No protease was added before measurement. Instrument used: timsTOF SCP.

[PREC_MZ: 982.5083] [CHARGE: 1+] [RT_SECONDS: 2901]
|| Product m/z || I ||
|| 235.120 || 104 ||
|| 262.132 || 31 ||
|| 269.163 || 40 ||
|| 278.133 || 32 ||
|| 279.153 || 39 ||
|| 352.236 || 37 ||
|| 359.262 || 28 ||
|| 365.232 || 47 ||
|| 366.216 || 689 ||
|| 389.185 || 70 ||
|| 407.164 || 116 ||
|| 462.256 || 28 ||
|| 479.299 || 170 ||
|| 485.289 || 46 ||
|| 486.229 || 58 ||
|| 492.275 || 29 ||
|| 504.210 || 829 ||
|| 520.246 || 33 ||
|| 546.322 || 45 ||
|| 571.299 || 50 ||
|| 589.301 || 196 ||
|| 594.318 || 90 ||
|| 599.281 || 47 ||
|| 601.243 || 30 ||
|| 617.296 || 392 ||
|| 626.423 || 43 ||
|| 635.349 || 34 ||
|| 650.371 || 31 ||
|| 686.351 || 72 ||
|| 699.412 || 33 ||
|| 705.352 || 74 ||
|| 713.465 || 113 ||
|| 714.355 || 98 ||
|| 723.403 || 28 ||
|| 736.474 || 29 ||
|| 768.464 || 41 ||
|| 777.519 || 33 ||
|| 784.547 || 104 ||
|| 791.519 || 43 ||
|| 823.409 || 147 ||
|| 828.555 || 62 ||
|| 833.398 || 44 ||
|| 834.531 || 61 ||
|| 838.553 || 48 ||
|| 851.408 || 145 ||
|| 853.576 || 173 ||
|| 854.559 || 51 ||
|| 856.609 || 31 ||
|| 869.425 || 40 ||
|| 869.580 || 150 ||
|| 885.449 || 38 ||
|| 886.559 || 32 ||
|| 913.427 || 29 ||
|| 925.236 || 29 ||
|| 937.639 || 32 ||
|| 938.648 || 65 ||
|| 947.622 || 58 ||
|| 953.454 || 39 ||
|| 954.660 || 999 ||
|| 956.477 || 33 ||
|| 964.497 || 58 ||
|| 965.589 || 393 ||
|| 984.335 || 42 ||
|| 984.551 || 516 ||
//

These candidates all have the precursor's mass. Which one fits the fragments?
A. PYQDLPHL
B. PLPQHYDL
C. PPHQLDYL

A, sequence PYQDLPHL.

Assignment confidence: very strong
Assignments: 269.163 y2, 366.216 y3, 389.185 b3, 407.164 int YQD, 479.299 y4, 504.210 b4, 520.246 int YQDL, 589.301 a5, 594.318 y5, 599.281 b5-H2O, 617.296 b5, 686.351 a6, 705.352 y6-NH3, 714.355 b6, 823.409 a7, 833.398 b7-H2O, 851.408 b7, 885.449 y7, 964.497 precursor-H2O